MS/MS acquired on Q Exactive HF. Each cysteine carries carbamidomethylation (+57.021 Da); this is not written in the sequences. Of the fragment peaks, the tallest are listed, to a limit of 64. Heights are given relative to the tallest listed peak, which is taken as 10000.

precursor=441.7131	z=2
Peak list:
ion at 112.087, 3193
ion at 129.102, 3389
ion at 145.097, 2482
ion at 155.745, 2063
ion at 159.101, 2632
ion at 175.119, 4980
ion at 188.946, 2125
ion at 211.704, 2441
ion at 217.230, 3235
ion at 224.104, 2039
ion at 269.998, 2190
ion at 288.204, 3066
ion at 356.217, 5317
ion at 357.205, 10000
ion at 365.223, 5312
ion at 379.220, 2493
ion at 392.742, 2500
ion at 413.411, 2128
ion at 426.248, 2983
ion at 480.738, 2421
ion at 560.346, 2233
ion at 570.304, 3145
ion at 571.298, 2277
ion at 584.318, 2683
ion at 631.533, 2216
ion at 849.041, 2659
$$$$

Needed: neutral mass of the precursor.
The value is 881.412 Da, the product of (m/z − 1.00728) and 2.

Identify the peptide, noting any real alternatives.
AERAS[Phospho]LR, 0.99

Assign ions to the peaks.
- 175.119: y1
- 288.204: y2
- 357.205: y6-H3PO4^2
- 112.087: immonium R-NH3

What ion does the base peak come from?
What appears at m/z 357.205 is y6-H3PO4^2, namely the last 6 residues (ERASLR), charge 2+ after loss of phosphoric acid.

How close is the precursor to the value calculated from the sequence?
Error -0.4 ppm vs. calculated m/z 441.7133.